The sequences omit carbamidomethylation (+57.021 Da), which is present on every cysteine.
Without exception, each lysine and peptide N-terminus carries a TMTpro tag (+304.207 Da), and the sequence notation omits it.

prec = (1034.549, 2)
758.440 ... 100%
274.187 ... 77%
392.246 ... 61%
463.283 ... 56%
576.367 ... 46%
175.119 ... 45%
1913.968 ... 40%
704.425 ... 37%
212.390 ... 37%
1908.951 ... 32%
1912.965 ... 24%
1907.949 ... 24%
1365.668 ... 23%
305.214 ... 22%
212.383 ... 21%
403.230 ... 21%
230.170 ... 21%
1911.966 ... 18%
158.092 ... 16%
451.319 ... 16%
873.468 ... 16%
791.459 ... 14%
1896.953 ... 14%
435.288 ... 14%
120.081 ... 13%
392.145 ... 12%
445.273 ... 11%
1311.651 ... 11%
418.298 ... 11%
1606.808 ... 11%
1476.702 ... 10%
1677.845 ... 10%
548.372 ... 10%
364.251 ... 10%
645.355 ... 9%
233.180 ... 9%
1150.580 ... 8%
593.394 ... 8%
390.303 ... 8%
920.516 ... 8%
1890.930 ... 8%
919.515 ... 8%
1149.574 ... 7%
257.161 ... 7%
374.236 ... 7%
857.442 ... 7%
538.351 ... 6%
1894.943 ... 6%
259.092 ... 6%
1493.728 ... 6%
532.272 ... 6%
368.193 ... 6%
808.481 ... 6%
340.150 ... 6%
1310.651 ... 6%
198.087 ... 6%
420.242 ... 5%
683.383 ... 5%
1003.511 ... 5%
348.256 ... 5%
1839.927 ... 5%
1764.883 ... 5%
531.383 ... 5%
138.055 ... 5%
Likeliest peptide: SALQSQFEDLLEEVR
Chance of being right: 99%
Also possible: none found
Mods: only the fixed ones; Elemental formula: C84[13C]7H147N21[15N]2O31; Cleavages seen: 13 of 14
Peak assignments:
758.440 ... 100% (y6)
274.187 ... 77% (y2)
392.246 ... 61% (b1)
463.283 ... 56% (b2)
576.367 ... 46% (b3)
175.119 ... 45% (y1)
1913.968 ... 40% (unknown)
704.425 ... 37% (b4)
212.390 ... 37% (unknown)
1908.951 ... 32% (unknown)
1912.965 ... 24% (unknown)
1907.949 ... 24% (unknown)
1365.668 ... 23% (unknown)
305.214 ... 22% (cleaved tag)
212.383 ... 21% (unknown)
403.230 ... 21% (y3)
230.170 ... 21% (unknown)
1911.966 ... 18% (unknown)
158.092 ... 16% (y1-NH3)
451.319 ... 16% (unknown)
873.468 ... 16% (y7)
791.459 ... 14% (b5)
1896.953 ... 14% (unknown)
435.288 ... 14% (a2)
120.081 ... 13% (immonium F)
392.145 ... 12% (int FED)
445.273 ... 11% (b2-H2O)
1311.651 ... 11% (unknown)
418.298 ... 11% (unknown)
1606.808 ... 11% (unknown)
1476.702 ... 10% (unknown)
1677.845 ... 10% (unknown)
548.372 ... 10% (a3)
364.251 ... 10% (a1)
645.355 ... 9% (y5)
233.180 ... 9% (unknown)
1150.580 ... 8% (y9 13C)
593.394 ... 8% (unknown)
390.303 ... 8% (unknown)
920.516 ... 8% (b6 13C)
1890.930 ... 8% (unknown)
919.515 ... 8% (b6)
1149.574 ... 7% (y9)
257.161 ... 7% (y2-NH3)
374.236 ... 7% (unknown)
857.442 ... 7% (unknown)
538.351 ... 6% (unknown)
1894.943 ... 6% (unknown)
259.092 ... 6% (int EE)
1493.728 ... 6% (unknown)
532.272 ... 6% (y4)
368.193 ... 6% (unknown)
808.481 ... 6% (unknown)
340.150 ... 6% (unknown)
1310.651 ... 6% (b9)
198.087 ... 6% (unknown)
420.242 ... 5% (unknown)
683.383 ... 5% (unknown)
1003.511 ... 5% (unknown)
348.256 ... 5% (unknown)
1839.927 ... 5% (unknown)
1764.883 ... 5% (unknown)
531.383 ... 5% (unknown)
138.055 ... 5% (unknown)

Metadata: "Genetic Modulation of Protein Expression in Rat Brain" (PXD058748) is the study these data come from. Species: Rattus norvegicus. The sample: material: whole brain. Proteins were cut into peptides with trypsin. The instrument was Orbitrap Fusion, and the fragmentation method was HCD.